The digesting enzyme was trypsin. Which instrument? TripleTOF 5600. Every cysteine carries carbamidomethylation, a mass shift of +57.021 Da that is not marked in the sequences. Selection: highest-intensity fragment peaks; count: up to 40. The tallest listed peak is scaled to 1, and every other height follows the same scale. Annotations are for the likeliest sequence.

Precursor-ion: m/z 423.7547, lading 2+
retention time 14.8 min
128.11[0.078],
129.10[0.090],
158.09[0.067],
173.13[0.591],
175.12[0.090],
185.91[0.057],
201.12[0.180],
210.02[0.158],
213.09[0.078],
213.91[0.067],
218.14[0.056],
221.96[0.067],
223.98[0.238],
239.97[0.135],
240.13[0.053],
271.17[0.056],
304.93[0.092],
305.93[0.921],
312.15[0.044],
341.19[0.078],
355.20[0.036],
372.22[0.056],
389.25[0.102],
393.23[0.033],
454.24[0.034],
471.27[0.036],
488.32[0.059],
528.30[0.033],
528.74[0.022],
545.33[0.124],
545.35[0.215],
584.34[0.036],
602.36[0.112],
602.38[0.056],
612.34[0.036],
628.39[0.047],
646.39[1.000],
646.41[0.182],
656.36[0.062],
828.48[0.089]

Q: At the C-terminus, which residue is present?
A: Arginine [R].

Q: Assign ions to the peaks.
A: 158.09 (y1-NH3) | 173.13 (a2) | 175.12 (y1) | 201.12 (b2) | 271.17 (y2-NH3) | 341.19 (b4-H2O) | 372.22 (y3-NH3) | 389.25 (y3) | 488.32 (y4) | 545.35 (y5) | 628.39 (y6-H2O) | 646.39 (y6)

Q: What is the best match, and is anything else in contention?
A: TVTGVTLR, high

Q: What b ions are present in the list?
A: b2.

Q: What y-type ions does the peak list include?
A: y1, y3, y4, y5 and y6.